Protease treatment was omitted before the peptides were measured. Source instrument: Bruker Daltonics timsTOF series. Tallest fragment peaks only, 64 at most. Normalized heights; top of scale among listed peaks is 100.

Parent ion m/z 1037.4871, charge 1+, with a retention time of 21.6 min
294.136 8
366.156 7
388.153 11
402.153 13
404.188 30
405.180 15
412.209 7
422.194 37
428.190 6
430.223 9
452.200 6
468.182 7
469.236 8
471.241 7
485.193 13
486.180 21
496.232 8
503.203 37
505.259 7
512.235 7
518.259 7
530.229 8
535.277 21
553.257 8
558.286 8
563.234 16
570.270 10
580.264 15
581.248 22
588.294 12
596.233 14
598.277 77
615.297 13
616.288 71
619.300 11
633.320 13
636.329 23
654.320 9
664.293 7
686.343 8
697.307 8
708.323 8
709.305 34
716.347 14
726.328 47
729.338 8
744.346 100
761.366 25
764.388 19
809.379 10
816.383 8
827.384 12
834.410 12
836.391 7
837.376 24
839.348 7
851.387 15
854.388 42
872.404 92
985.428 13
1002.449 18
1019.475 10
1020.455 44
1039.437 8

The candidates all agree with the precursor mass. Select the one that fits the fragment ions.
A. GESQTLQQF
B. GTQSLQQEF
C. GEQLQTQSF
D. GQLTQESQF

A (GESQTLQQF).

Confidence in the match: 99%
What each peak is: y2 294.136, y3 422.194, y4 535.277, y5 636.329, y6 764.388, b4 402.153, b5 503.203, b6 616.288, b7 744.346, b8 872.404, y3-H2O 404.188, y4-NH3 518.259, y5-NH3 619.300, b5-H2O 485.193, b5-NH3 486.180, b6-H2O 598.277, b7-H2O 726.328, b8-H2O 854.388, a6 588.294, a7 716.347, parent-H2O 1019.475, parent-NH3 1020.455, SQTL internal 430.223